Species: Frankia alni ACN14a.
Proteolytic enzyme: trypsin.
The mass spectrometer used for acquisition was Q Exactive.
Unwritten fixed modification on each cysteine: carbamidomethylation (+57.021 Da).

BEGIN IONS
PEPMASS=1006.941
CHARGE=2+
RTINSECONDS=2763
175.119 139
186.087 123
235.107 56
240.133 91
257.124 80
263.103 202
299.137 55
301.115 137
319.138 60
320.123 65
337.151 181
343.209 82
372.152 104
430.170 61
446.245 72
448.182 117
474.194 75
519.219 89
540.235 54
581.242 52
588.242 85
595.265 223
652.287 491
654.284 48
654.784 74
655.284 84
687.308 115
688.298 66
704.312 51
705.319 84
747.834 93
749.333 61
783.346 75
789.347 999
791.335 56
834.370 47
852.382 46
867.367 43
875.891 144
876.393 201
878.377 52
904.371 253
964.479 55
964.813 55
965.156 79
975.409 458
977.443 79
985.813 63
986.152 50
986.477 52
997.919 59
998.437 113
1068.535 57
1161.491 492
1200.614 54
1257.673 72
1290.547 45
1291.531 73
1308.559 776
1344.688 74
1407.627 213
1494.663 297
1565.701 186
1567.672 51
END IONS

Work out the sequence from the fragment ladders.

Precursor m/z 1006.941, charge 2+, neutral mass 2011.867 Da.

The y-ion series, read from the C-terminus, with a start of 19.018 (water plus a proton):
y1 175.119: +156.101 = R
y 595.265: +420.146 = a stretch of undetermined residues
y 652.287: +57.022 = G
y 789.347: +137.060 = H
y 904.371: +115.024 = D
y 975.409: +71.038 = A
y 1161.491: +186.082 = W
y 1308.559: +147.068 = F
y 1407.627: +99.068 = V
y 1494.663: +87.036 = S
y 1565.701: +71.038 = A
Difference between MH+ and the last y ion: 447.17 = a stretch of undetermined residues

b ladder, starting at 1.007 for a proton, read from the N-terminus:
b2 263.103: +262.096 = a gap that may be D + F, or M + M (this step gives no order)
b3 320.123: +57.020 = G
b4 448.182: +128.059 = Q
b5 519.219: +71.037 = A
b7 705.319: +186.100 = a gap that may be S + V (this step gives no order)
b8 852.382: +147.063 = F

Result: [262.096 Da]GQASVFWADHG[420.146 Da]R, incomplete where a mass is shown.

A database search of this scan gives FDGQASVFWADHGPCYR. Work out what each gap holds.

262.096: FD, 262.095 by calculation
420.146: PC(+57.02)Y, 420.147 by calculation
Its calculated mass is 2011.864 Da, and the precursor gives 2011.867.

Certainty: 0.99
Identified fragments: 175.12 [y(1)], 186.09 [internal-GQ], 235.11 [a(2)], 257.12 [internal-GQA], 263.10 [b(2)], 301.12 [internal-DGQ], 320.12 [b(3)], 372.15 [internal-DGQA], 430.17 [b(4)-H2O], 448.18 [b(4)], 519.22 [b(5)], 581.24 [y(9)++], 588.24 [b(6)-H2O], 595.27 [y(4)], 652.29 [y(5)], 654.78 [y(10)++], 655.28 [y(10)++ 13C], 687.31 [b(7)-H2O], 688.30 [b(7)-NH3], 704.31 [y(11)++], 705.32 [b(7)], 747.83 [y(12)++], 749.33 [b(14)-H2O++], 783.35 [y(13)++], 789.35 [y(6)], 834.37 [b(8)-H2O], 852.38 [b(8)], 867.37 [y(15)-NH3++], 875.89 [y(15)++], 876.39 [y(15)++ 13C], 904.37 [y(7)], 975.41 [y(8)], 998.44 [precursor-NH3++], 1161.49 [y(9)], 1290.55 [y(10)-H2O], 1291.53 [y(10)-NH3], 1308.56 [y(10)], 1407.63 [y(11)], 1494.66 [y(12)], 1565.70 [y(13)]